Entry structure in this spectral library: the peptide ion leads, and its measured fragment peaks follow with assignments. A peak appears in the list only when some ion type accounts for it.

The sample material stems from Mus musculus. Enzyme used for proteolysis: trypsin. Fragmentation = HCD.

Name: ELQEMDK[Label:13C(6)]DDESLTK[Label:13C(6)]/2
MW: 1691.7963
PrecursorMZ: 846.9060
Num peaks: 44
101.071 54 Imm-Q
102.055 10 a1
135.122 68 y1-H2O
136.106 31 y1-NH3
153.133 65 y1
215.139 77 a2
225.123 35 b2-H2O
230.113 7 int QE-CO
236.170 28 y2-H2O
240.098 9 int QE-H2O
242.150 18 int LQ
243.134 17 b2
254.180 100 y2
258.108 41 int QE
353.181 64 b3-H2O
367.264 17 y3
371.192 28 b3
454.296 32 y4
482.224 30 b4-H2O
500.234 17 b4
565.327 9 y5-H2O
583.339 31 y5
652.805 8 y11-H2O^2+
661.810 10 y11^2+
698.366 20 y6
716.836 33 y12-H2O^2+
717.331 57 y12-NH3^2+
725.843 23 y12^2+
782.383 17 y13^2+
813.392 28 y7
837.894 80 prec-H2O^2+
947.509 32 y8
977.431 8 b8-H2O
995.439 7 b8
1044.519 7 y9-H2O
1062.533 47 y9
1092.457 7 b9-H2O
1110.473 11 b9
1193.578 39 y10
1239.517 7 b10
1304.605 12 y11-H2O
1308.535 10 b11-H2O
1322.617 37 y11
1433.652 9 y12-NH3
Match confidence: 0.99